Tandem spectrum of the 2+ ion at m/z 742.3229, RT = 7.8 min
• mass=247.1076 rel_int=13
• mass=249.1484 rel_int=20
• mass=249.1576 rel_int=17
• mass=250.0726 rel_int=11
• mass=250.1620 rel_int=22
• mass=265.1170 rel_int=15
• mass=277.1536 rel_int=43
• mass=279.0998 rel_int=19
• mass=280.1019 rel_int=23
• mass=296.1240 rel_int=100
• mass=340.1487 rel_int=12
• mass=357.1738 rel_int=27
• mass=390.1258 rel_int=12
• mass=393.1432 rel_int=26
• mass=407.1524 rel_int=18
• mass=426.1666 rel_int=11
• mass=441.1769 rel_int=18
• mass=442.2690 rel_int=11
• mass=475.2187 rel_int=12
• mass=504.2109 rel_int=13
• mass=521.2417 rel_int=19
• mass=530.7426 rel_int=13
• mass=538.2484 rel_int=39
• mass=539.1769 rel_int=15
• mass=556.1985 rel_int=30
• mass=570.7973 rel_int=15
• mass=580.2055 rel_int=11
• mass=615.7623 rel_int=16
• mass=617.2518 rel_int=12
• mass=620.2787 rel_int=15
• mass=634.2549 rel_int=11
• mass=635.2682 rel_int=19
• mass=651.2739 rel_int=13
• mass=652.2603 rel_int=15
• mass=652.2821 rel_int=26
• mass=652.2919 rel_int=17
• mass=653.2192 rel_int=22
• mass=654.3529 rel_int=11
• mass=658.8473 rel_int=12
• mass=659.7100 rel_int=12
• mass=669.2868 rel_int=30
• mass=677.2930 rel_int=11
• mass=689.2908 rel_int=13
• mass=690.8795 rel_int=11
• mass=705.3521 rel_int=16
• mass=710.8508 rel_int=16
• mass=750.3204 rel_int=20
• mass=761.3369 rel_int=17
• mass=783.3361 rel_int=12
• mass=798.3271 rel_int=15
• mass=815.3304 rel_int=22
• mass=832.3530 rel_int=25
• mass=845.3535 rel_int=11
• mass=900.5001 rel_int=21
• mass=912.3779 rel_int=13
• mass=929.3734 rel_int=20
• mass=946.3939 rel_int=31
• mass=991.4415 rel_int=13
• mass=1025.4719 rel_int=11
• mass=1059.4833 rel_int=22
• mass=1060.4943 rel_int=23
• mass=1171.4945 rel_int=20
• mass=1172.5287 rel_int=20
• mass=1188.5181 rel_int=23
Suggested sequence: LYYNDYNLEYN 0.99
Modified residues: none; Theoretical neutral mass: 1482.6303 Da; Precursor mass error: +0.6 ppm; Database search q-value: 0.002; Precursor neutral mass: 1482.631 Da; Residues whose order the peaks leave open: L1-Y2, Y3-D5, Y10-N11
Peak annotations: 296.1240 (y2), 538.2484 (y4), 652.2919 (y5), 277.1536 (b2), 669.2868 (b5), 832.3530 (b6), 946.3939 (b7), 1059.4833 (b8), 1188.5181 (b9), 279.0998 (y2-NH3), 407.1524 (y3-H2O), 635.2682 (y5-NH3), 798.3271 (y6-NH3), 912.3779 (y7-H2O), 651.2739 (b5-H2O), 652.2603 (b5-NH3), 815.3304 (b6-NH3), 929.3734 (b7-NH3), 1171.4945 (b9-NH3), 249.1576 (a2), 357.1738 (int(NLE)), 441.1769 (int(YYN)), 1060.4943 (b8 isotope)

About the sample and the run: The sample was sourced from Chaetomium globosum. Conditions of this sample: material: secretome; medium: Mandels medium with 10 g/L arabinoxylan; extract: streptavidin bead pull-down, tryptic digest. Proteolytic enzyme: trypsin. Data were collected on timsTOF HT.